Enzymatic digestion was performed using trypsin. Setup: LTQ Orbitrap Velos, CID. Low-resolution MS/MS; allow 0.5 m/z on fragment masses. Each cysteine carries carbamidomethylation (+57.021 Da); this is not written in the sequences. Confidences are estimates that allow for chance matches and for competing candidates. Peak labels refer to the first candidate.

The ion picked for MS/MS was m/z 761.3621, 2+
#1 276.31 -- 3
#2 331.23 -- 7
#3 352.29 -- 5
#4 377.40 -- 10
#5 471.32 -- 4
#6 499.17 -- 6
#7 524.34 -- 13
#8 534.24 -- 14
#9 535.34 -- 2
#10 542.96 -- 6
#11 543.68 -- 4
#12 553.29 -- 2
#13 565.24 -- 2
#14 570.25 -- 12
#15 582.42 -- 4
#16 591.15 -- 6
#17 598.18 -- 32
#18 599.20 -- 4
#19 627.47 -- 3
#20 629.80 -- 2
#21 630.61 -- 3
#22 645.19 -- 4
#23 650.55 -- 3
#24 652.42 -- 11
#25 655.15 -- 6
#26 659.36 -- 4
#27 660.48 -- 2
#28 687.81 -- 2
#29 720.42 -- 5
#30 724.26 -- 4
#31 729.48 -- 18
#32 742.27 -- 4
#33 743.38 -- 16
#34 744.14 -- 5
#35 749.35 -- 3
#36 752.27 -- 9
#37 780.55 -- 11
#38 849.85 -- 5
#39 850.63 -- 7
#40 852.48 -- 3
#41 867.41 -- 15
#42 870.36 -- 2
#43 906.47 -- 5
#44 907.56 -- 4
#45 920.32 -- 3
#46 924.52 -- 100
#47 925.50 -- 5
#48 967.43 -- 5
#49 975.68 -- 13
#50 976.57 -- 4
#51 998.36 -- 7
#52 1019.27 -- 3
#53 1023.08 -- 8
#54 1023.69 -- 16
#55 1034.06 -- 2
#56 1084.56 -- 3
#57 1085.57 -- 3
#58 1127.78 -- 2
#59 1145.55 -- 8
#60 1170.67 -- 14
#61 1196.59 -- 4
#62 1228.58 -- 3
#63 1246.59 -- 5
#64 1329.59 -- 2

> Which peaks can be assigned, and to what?
y2 +TR (276.31), y3 +T (377.40), y4 +F (524.34), y5 +Q (652.42), y6 +Q (780.55), y7 +S (867.41), y8 +G (924.52), y9 +V (1023.69), y10 +F (1170.67), y11++ +M[+15.9949] (659.36), b3 +FGM[+15.9949] (352.29), b4 +F (499.17), b5 +V (598.18), b7 +GS (742.27), b8 +Q (870.36), b9 +Q (998.36), b10 +F (1145.55), b11 +T (1246.59), y8-H2O (906.47), b7-H2O (724.26), b8-H2O (852.48), b11-H2O (1228.58), b12-H2O (1329.59), a4 (471.32), a5 (570.25), p-H2O++ (752.27), b5 13C (599.20), y8 13C (925.50)

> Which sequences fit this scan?
FGM[+15.9949]FVGSQQFTTR
Confidence: 99%

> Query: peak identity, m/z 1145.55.
The ion observed at m/z 1145.55 is b10. It represents the first 10 residues (FGMFVGSQQF), charge 1+.

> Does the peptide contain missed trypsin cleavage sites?
No.